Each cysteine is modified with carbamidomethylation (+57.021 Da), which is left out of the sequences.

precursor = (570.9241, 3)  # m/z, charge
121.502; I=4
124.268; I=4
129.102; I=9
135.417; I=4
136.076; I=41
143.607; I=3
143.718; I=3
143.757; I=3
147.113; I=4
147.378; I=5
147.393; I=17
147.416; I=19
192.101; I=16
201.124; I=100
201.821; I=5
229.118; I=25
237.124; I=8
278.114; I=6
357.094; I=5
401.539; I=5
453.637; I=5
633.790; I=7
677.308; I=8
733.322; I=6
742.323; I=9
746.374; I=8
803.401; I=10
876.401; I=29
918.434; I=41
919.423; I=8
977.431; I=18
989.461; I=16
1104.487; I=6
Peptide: DLESYNAN(deam)GGGGEGGGKK
Certainty: fairly confident, 90%
Close rivals: n/a
Modifications: deamidation on N8; Error: +0.7 ppm; Intensity explained: 61%; Bond coverage: 8 of 17; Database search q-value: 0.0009; Observed mass: 1709.750 Da
Interpreted peaks:
a2: 201.124
Imm-Y: 136.076
y11: 918.434
b2: 229.118
y12: 989.461
y10: 803.401
y1-H2O: 129.102
y15++: 677.308
y9: 746.374
y14++: 633.790
int. YN: 278.114
y16-NH3++: 733.322
y1: 147.113

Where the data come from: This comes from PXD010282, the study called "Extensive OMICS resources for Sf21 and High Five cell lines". Species in the dataset: Spodoptera frugiperda and Trichoplusia ni. Proteins were subjected to digestion with trypsin. Charge deconvolution was applied to those fragments whose charge was readable.